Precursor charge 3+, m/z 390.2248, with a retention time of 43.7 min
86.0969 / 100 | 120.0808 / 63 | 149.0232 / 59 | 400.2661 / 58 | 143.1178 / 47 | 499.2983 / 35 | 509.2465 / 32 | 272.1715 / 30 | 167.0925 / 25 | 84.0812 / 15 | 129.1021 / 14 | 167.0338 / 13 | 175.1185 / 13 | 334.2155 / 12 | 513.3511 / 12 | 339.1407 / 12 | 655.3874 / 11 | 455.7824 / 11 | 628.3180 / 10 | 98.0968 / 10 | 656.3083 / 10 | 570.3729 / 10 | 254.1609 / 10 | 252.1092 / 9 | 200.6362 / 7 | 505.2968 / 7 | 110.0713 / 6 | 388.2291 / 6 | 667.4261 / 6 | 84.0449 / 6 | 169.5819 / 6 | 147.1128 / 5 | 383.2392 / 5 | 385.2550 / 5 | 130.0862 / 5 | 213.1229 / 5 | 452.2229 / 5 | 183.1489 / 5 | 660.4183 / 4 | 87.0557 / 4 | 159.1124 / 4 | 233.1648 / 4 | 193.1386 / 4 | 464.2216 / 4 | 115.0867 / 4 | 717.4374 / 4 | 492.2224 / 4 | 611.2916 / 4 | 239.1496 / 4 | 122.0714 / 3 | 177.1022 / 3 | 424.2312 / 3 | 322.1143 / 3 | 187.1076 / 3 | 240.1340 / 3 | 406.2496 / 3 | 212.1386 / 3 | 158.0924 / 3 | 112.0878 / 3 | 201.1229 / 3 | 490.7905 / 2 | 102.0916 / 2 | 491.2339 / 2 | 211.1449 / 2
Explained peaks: 147.1128 = y1 | 400.2661 = y3 | 200.6362 = y3++ | 513.3511 = y4 | 660.4183 = y5 | 717.4374 = y6 | 252.1092 = b2 | 339.1407 = b3 | 452.2229 = b4 | 509.2465 = b5 | 656.3083 = b6 | 129.1021 = y1-H2O | 130.0862 = y1-NH3 | 383.2392 = y3-NH3 | 491.2339 = b5-H2O | 167.0925 = a1 | 424.2312 = a4 | 628.3180 = a6 | 183.1489 = internal LP-CO | 201.1229 = internal SL | 211.1449 = internal LP | 254.1609 = internal PR | 84.0812 = K-NH3 immonium | 86.0969 = L/I immonium | 110.0713 = H immonium | 112.0878 = R-NH3 immonium | 120.0808 = F immonium
Putative peptide: H[Carbamidomethyl]GSLGFLPRK
Confidence in the match: low
Not ruled out: [Carbamidomethyl]-HGSLGFLPRK (very low)

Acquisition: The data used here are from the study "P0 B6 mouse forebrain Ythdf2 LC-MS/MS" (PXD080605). Species of origin: Mus musculus. Experimental condition: strain: C57BL/6; material: forebrain; time: postnatal day 0; genotype: Mettl14 conditional knockout (Nestin-Cre); treatment: Ythdf2 antibody pull-down; extract: co-immunoprecipitation, in-gel digest. Protease: trypsin. The peptide ions were fragmented by HCD; the mass spectrometer was Q Exactive Plus.